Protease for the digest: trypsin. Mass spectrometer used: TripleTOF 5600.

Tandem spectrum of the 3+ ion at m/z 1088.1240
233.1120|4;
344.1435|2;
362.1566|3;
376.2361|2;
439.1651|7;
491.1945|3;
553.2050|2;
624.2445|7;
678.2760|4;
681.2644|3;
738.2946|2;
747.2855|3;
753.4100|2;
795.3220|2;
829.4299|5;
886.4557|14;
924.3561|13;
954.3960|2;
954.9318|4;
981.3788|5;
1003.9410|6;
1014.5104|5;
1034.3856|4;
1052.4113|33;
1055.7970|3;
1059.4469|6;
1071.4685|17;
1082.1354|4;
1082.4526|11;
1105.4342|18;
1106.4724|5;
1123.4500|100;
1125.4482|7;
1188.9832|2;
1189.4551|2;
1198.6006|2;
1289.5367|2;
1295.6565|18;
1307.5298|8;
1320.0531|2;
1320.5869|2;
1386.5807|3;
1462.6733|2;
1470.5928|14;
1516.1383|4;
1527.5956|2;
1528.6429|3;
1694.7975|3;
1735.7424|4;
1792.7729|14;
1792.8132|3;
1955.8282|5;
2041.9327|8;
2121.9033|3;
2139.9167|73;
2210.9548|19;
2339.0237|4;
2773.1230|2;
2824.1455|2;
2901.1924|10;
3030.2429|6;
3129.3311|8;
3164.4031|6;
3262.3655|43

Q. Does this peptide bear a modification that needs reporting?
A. Yes, modified as follows: oxidation on M1 and phosphorylation on S21.

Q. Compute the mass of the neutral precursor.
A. Neutral mass: 3261.350 Da; formula: (m/z − 1.00728) × 3.

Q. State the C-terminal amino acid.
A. Aspartate, D.

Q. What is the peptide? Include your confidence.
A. M[Oxidation]YQGGAGGGEGAAPSYGGTDS[Phospho]PPSGAGPKIEEVD, 90%; alternatively M[Oxidation]YQGGAGGGEGAAPSYGGT[Phospho]DSPPSGAGPKIEEVD, 10%
The doubt is over which residue is modified.

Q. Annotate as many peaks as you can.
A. 1123.45 b13+, 2139.92 y21+, 3262.37 p+, 1052.41 b12+, 2210.95 y22+, 1105.43 b13-H2O+, 1295.66 y13+, 1470.59 b16+, 1792.77 y18+, 886.46 y8+, 924.36 b10+, 1082.45 p-NH3+++, 2901.19 b31+, 1307.53 b15+, 3129.33 b33+, 2041.93 y21-H3PO4+, 439.17 b3+, 624.24 b6+, 3030.24 b32+, 1059.45 b13-CH4SO+, 981.38 b11+, 829.43 y7+, 1014.51 y10+, 1955.83 y19+, 1034.39 b12-H2O+, 2339.02 y24+, 1735.74 y17+, 1082.14 p-H2O+++, 233.11 y2+, 491.19 y4+, 2121.90 y21-H2O+, 362.16 y3+, 1386.58 b30++, 1694.80 y18-H3PO4+, 681.26 b7+, 1198.60 y12+, 2824.15 y31+, 1320.05 y28++, 738.29 b8+, 553.21 b5+, 1527.60 b17+, 795.32 b9+, 1462.67 y14+, 1289.54 b15-H2O+, 344.14 y3-H2O+